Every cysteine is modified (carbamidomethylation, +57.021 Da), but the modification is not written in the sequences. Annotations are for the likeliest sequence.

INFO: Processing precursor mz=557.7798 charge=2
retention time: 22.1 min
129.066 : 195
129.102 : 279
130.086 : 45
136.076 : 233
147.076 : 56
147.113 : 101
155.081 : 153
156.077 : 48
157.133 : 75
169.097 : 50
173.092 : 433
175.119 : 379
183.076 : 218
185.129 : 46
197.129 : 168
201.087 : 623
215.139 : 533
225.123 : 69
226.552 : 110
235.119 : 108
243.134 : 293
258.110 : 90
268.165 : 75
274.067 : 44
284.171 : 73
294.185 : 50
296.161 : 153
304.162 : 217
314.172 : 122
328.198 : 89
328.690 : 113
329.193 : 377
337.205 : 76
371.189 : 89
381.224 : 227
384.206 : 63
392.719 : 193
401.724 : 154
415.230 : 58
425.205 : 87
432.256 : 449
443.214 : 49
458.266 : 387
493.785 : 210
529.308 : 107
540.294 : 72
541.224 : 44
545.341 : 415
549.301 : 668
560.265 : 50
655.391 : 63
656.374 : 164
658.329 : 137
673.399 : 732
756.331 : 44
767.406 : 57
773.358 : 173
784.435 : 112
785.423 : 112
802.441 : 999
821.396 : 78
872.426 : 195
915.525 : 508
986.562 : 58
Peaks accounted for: y1-H2O (129.102); y1-NH3 (130.086); immonium Y (136.076); y1 (147.113); a2 (215.139); b2-H2O (225.123); b2 (243.134); y2 (284.171); y3 (381.224); y5 (658.329); y6-NH3 (756.331); y6 (773.358); y7 (872.426)
Peptide call: EIVDNYPHK
Estimated confidence: confident
Elemental formula: C50H75N13O16
Theoretical neutral mass: 1113.5455 Da
Precursor error: -0.4 ppm
Intensity explained: 19%
Order not shown by the fragments: E1-I2, N5-Y6
Another precursor seems to contribute: EALEQIKER (2+), giving y1 (175.119); b2 (201.087); y2 (304.162); b3 (314.172); y3 (432.256); b4 (443.214); y4 (545.341); y5 (673.399); y6 (802.441); y7 (915.525); y8 (986.562)

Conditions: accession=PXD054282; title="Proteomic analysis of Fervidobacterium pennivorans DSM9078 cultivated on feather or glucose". The sample analysed here came from Fervidobacterium pennivorans DSM 9078. The sample: strain: DSM 9078; genome: CP003260. The proteins underwent trypsin digestion. Data acquired on Orbitrap Exploris 480.